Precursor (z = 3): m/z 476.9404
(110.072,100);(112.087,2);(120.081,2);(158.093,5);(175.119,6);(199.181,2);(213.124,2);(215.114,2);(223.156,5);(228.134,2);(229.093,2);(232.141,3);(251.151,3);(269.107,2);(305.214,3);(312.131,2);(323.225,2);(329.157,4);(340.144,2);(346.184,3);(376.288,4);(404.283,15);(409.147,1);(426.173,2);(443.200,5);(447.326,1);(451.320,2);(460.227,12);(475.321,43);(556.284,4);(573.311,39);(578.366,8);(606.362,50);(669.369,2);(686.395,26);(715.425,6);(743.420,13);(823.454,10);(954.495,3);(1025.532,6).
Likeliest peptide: [TMTpro]-VAMHILNNGR, 99%
Modifications: a TMTpro tag on the N-terminus | Molecular formula: C55[13C]7H106N18[15N]2O16S | Mass error: +0.1 ppm | Source protein: Very long-chain specific acyl-CoA dehydrogenase, mitochondrial (ACADVL, P49748) | Protein positions: 332-341 | Organism: Homo sapiens | Residues the ladder does not order: none
Peak labels: imm. H = 110.072; imm. R-NH3 = 112.087; y(1)-NH3 = 158.093; y(1) = 175.119; y(2)-NH3 = 215.114; internal-HI-CO = 223.156; internal-LN = 228.134; internal-NN = 229.093; y(2) = 232.141; internal-HI = 251.151; internal-MH = 269.107; intact tag = 305.214; y(3)-NH3 = 329.157; internal-AMH = 340.144; y(3) = 346.184; a(1) = 376.288; b(1) = 404.283; y(4)-NH3 = 443.200; a(2) = 447.326; y(4) = 460.227; b(2) = 475.321; y(5)-NH3 = 556.284; y(5) = 573.311; a(3) = 578.366; b(3) = 606.362; y(6)-NH3 = 669.369; y(6) = 686.395; a(4) = 715.425; b(4) = 743.420; y(7) = 823.454; y(8) = 954.495; y(9) = 1025.532

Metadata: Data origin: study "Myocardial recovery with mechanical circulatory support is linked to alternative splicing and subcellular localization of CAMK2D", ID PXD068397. The sample was sourced from Homo sapiens. Enzyme: trypsin. These spectra were measured on Q Exactive HF-X. Fragments with a clear isotope pattern were recalculated as singly charged ions.